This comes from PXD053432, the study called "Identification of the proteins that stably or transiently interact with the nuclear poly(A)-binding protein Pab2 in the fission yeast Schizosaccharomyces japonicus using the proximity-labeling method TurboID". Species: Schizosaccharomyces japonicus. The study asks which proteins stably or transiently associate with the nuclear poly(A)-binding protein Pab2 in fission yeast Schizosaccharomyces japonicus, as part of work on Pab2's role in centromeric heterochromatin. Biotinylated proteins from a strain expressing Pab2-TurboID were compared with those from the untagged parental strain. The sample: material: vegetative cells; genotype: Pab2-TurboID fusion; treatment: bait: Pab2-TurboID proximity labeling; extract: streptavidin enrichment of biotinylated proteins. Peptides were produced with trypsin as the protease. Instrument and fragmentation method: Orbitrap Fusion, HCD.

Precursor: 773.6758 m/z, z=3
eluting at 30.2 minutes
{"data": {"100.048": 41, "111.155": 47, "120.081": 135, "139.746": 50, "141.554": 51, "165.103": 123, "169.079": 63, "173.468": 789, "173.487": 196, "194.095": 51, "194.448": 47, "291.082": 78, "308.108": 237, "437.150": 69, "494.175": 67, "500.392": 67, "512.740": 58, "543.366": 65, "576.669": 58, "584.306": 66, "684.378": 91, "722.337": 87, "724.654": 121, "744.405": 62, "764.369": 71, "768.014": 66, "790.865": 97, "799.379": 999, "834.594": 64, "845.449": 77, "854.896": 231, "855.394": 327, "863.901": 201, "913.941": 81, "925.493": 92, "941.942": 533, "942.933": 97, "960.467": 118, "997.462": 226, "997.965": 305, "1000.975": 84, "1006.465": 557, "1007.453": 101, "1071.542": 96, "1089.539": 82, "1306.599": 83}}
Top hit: FC(cam)EGVEPGHSMQDTQEQIAR (99%)
Modifications: carbamidomethylation on C2
Monoisotopic mass: 2318.0056 Da
Matched intensity: 63%
Organism: Schizosaccharomyces japonicus
Residues whose order the peaks leave open: P7-G8, S10-Q12, Q15-R20
Peak assignments:
m/z 799.379: y14++
m/z 1006.465: y18++
m/z 941.942: y17++
m/z 855.394: y15-NH3++
m/z 997.965: y18-NH3++
m/z 308.108: b2+
m/z 854.896: y15-H2O++
m/z 997.462: y18-H2O++
m/z 863.901: y15++
m/z 120.081: imm F
m/z 724.654: y19+++
m/z 960.467: y8+
m/z 790.865: y14-NH3++
m/z 722.337: y12++
m/z 1306.599: y11+
m/z 845.449: y7+
m/z 437.150: b3+
m/z 494.175: b4+
m/z 768.014: p-NH3+++
m/z 744.405: y6+